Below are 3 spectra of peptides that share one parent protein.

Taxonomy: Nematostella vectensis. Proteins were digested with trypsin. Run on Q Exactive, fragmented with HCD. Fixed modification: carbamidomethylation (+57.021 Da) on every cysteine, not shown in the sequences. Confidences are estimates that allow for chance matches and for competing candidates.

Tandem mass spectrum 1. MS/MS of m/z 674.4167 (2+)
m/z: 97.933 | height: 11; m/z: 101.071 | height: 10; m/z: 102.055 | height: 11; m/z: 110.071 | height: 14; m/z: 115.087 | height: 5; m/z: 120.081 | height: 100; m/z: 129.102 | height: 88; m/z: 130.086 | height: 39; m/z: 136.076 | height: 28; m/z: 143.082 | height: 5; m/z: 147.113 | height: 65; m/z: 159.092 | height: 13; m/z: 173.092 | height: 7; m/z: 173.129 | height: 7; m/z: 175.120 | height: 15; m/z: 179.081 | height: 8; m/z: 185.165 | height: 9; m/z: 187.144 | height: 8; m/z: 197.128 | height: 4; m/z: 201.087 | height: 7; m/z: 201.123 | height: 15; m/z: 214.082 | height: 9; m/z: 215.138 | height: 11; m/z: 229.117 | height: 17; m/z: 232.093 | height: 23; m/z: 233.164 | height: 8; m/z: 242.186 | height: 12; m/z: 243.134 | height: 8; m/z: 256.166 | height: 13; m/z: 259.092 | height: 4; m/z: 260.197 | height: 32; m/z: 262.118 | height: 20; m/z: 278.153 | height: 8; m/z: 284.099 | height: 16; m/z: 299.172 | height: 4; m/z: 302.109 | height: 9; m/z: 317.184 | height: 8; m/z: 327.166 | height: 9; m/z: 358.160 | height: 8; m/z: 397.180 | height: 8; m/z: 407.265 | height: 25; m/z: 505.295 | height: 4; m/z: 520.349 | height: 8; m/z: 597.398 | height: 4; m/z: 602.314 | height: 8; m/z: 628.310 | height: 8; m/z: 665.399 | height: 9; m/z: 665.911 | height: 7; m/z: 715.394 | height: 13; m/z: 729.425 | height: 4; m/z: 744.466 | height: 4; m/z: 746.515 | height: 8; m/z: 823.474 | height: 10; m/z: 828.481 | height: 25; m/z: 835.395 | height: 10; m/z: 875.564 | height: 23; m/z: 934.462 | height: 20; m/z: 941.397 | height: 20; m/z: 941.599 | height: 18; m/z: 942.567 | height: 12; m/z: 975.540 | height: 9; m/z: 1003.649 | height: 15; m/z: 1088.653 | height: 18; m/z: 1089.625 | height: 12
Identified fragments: 102.06 (Imm-E); 120.08 (Imm-F); 129.10 (y1-H2O); 130.09 (y1-NH3); 147.11 (y1); 173.13 (internal SL-CO); 201.12 (internal SL); 214.08 (b3-H2O); 215.14 (internal EI-CO); 232.09 (b3); 242.19 (y2-H2O); 243.13 (internal EI); 260.20 (y2); 327.17 (b4-H2O); 407.27 (y3); 520.35 (y4); 602.31 (b6); 715.39 (b7); 746.52 (y6); 828.48 (b8); 875.56 (y7); 1003.65 (y8)
Possible peptides:
* SGSLKEILIFIK, probability 99%

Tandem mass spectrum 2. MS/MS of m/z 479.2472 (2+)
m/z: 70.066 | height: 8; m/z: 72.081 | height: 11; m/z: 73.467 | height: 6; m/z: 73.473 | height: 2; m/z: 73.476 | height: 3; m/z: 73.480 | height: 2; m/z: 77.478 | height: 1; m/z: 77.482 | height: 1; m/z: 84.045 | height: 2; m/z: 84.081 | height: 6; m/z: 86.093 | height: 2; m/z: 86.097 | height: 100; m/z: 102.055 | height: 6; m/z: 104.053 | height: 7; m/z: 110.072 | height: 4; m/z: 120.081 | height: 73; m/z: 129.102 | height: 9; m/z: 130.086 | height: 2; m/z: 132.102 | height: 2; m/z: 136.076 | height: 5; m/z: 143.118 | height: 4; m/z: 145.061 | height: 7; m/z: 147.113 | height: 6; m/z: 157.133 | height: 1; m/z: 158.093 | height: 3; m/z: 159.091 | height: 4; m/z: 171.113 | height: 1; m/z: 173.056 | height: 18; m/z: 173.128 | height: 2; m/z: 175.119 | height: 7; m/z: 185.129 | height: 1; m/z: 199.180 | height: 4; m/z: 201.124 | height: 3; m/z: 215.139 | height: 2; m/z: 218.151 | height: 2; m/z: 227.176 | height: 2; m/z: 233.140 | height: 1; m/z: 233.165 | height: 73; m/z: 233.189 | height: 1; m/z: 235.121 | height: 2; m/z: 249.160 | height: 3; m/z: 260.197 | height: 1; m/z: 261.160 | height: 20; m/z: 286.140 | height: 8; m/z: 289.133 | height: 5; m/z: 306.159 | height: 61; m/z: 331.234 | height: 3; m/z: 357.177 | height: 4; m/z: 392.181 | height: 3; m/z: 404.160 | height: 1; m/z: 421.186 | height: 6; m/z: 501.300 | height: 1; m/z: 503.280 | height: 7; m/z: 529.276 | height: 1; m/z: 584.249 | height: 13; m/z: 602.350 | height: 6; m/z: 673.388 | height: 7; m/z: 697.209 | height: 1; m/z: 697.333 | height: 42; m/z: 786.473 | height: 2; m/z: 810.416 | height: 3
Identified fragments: 86.10 (Imm-L/I); 104.05 (Imm-M); 120.08 (Imm-F); 136.08 (Imm-Y); 158.09 (y1-NH3); 175.12 (y1); 199.18 (internal IL-CO); 227.18 (internal IL); 233.17 (a2); 261.16 (b2); 289.13 (y2-NH3); 306.16 (y2); 392.18 (internal LYD); 404.16 (y3-NH3); 421.19 (y3); 584.25 (y4); 697.33 (y5); 810.42 (y6)
Possible peptides:
* FILYDMR, probability 99%

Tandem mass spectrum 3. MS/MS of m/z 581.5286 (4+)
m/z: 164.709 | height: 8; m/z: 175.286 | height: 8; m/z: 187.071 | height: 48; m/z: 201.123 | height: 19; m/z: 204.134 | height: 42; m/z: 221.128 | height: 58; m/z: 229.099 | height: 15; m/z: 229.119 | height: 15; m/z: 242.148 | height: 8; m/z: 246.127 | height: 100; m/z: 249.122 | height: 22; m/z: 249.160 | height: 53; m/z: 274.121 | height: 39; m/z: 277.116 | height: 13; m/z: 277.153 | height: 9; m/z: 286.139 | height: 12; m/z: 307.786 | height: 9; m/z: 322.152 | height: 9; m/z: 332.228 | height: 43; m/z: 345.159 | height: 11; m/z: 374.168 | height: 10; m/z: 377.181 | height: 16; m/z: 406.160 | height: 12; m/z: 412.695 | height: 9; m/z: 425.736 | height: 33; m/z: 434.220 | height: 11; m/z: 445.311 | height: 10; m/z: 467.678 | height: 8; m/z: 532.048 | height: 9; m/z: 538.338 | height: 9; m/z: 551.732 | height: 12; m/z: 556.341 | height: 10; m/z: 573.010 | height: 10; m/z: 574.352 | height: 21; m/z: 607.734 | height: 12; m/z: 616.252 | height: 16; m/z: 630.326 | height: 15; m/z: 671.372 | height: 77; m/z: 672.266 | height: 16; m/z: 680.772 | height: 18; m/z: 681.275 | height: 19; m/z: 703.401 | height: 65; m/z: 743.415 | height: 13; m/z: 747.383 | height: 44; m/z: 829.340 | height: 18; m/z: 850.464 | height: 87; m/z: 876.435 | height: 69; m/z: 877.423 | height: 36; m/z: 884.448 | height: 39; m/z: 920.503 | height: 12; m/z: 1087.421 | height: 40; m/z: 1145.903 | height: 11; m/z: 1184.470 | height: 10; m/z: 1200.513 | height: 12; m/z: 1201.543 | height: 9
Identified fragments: 204.13 (y2); 246.13 (a2); 274.12 (b2); 332.23 (y3); 345.16 (b3); 406.16 (internal FEE); 425.74 (y7(2+)); 445.31 (y4); 551.73 (b9(2+)); 556.34 (y5-H2O); 574.35 (y5); 607.73 (b10-NH3(2+)); 616.25 (b10(2+)); 672.27 (b11-NH3(2+)); 680.77 (b11(2+)); 681.28 (b11(2+) iso1); 703.40 (y6); 850.46 (y7)
Possible peptides:
* CLANNREEDEEIFEELKGK, probability 99%

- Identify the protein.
  ADF-H domain-containing protein (NEMVEDRAFT_v1g236760, A7RYS8).

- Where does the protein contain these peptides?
  CLANNREEDEEIFEELKGK (57-75), FILYDMR (83-89), SGSLKEILIFIK (94-105).

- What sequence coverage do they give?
  38 of 156 residues; coverage 24%.